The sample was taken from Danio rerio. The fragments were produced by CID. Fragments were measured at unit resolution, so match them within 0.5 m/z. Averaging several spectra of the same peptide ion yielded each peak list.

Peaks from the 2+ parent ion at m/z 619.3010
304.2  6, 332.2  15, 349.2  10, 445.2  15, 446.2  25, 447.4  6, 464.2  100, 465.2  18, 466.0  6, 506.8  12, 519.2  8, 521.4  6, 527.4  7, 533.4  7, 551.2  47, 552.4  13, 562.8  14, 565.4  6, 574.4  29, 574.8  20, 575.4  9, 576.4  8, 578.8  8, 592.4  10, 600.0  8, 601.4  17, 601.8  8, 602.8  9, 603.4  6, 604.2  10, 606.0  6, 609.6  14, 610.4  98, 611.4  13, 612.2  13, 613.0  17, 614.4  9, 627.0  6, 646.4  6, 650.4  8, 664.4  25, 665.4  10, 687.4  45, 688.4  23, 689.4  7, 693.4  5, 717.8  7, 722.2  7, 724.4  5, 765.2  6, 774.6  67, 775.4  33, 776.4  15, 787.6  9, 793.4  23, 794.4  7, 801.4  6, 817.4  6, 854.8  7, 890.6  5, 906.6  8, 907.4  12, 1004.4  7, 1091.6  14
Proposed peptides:
#1 [+42.0106]-AAFLEISDDSK (high)
Modified residues: acetylation on the N-terminus
Formula: C54H84N12O21
Theoretical neutral mass: 1236.5874 Da
Backbone bonds with an ion: 10 of 10
Matched peaks: {"y3+": 349.2, "y4+": 464.2, "y5+": 551.2, "y6+": 664.4, "y7+": 793.4, "y8+": 906.6, "y9++": 527.4, "y10++": 562.8, "b3+": 332.2, "b4+": 445.2, "b5+": 574.4, "b6+": 687.4, "b7+": 774.6, "b9+": 1004.4, "b10+": 1091.6, "y4-H2O+": 446.2, "y5-H2O+": 533.4, "y6-H2O+": 646.4, "a3+": 304.2, "parent-H2O++": 610.4, "y4-H2O+ iso1": 447.4, "y4+ iso1": 465.2, "y6+ iso1": 665.4, "b6+ iso1": 688.4, "b7+ iso1": 775.4, "y7+ iso1": 794.4}